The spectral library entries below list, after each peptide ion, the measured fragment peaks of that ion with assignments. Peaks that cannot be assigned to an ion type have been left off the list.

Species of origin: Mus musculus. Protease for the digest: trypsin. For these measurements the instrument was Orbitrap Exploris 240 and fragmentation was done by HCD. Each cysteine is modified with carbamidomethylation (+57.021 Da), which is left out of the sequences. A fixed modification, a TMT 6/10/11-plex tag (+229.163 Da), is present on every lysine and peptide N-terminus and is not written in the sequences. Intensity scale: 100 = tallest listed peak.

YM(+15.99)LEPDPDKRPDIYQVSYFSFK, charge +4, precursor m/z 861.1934
120.079 28 Imm-F
136.074 28 Imm-Y
230.166 51 whole tag
365.233 35 a1
376.270 28 y1
393.228 26 b1
476.263 12 b2-CH4SO
523.336 41 y2
540.260 7 b2
589.345 8 b3-CH4SO
592.351 8 y3-H2O
610.367 77 y3
718.385 35 b4-CH4SO
746.075 20 y14^3
746.410 35 y14^3 iso1
757.432 54 y4
782.382 17 b4
816.770 30 y16^3
817.103 86 y16^3 iso1
920.491 23 y5
930.461 100 b6-CH4SO
994.460 29 b6
1007.524 30 y6
1106.591 10 y7
1142.542 13 b8-CH4SO
Certainty: high

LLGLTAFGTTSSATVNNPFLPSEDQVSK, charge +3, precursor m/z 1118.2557
120.079 31 Imm-F
185.089 10 internal-PS
217.130 43 internal-PF-CO
229.089 10 internal-NN
230.166 34 whole tag
245.124 40 internal-PF
343.250 13 b1
347.151 9 internal-GTTS
376.270 46 y1
429.153 24 internal-PSED
456.330 27 b2
463.300 68 y2
513.351 23 b3
557.210 15 internal-PSEDQ
559.788 17 y8^2
562.368 41 y3
626.432 51 b4
690.422 58 y4
709.468 15 b5-H2O
727.478 64 b5
780.504 22 b6-H2O
798.515 100 b6
805.448 35 y5
917.584 10 a7
934.485 11 y6
945.579 93 b7
1002.601 50 b8
1021.517 20 y7
1075.652 10 a9
1085.632 11 b9-H2O
1100.557 18 y8-H2O
1103.646 41 b9
1125.552 21 y19^2
1186.679 19 b10-H2O
1204.689 29 b10
1231.649 25 y9
1291.729 9 b11
1449.792 15 b13
1475.766 44 y11
Certainty: high

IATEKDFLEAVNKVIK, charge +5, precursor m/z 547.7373
120.079 41 Imm-F
230.167 31 whole tag
376.269 45 y1
489.351 32 y2
501.316 15 b5^2
530.360 48 y5^2
558.829 100 b6^2
579.897 12 y6^2
588.421 15 y3
615.413 21 y7^2
632.362 50 b7^2
679.925 18 y8^2
688.901 21 b8^2
753.420 26 b9^2
788.936 13 b10^2
Certainty: high

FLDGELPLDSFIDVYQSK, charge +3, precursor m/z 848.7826
120.079 33 Imm-F
136.074 7 Imm-Y
183.146 15 internal-LP-CO
211.141 15 internal-LP
230.167 17 whole tag
326.166 35 internal-PLD
376.270 24 y1
377.232 16 b1
463.299 40 y2
490.318 10 b2
591.356 36 y3
605.340 41 b3
662.361 8 b4
754.416 53 y4
763.402 8 y11-H2O^2
791.400 80 b5
853.484 12 y5
876.490 14 a6
886.473 9 b6-H2O
904.482 100 b6
968.508 19 y6
1114.618 8 b8
1229.642 13 b9
1298.657 11 b10-H2O
Certainty: high